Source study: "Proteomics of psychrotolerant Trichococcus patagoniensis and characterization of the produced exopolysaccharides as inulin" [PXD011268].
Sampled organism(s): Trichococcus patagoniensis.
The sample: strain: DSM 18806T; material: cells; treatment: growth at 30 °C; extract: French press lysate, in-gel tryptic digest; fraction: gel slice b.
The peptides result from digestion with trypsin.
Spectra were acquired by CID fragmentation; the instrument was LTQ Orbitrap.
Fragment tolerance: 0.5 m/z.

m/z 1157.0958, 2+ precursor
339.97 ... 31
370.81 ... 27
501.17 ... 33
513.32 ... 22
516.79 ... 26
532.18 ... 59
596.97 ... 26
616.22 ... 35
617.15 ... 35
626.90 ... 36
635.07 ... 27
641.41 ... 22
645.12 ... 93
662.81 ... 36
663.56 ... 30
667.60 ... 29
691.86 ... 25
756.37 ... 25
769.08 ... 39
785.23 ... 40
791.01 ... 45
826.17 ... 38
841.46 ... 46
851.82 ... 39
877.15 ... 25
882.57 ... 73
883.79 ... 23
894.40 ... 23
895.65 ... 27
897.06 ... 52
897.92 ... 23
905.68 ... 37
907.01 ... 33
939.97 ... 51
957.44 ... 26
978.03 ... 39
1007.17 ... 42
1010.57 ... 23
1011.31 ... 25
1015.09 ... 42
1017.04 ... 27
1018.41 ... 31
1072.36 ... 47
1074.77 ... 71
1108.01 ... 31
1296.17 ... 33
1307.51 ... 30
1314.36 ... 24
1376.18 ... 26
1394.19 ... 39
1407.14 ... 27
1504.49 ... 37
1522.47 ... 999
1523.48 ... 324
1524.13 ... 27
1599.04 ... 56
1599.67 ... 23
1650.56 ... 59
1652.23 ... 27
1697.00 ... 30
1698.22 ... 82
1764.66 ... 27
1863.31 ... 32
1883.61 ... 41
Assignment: VATYDLKPEMSAYEVGEALVK
Match probability: 99%
Not ruled out: n/a
Mods: none
Formula: C104H165N23O34S
Theoretical neutral mass: 2312.1610 Da
Neutral mass: 2312.177 Da
Matched peaks: 616.22 -> y6+, 1007.17 -> y9+, 1522.47 -> y14+, 1650.56 -> y15+, 939.97 -> y17++, 1883.61 -> b17+, 1504.49 -> y14-H2O+, 532.18 -> b5-H2O+, 645.12 -> b6-H2O+, 635.07 -> a6+, 1523.48 -> y14+ isotope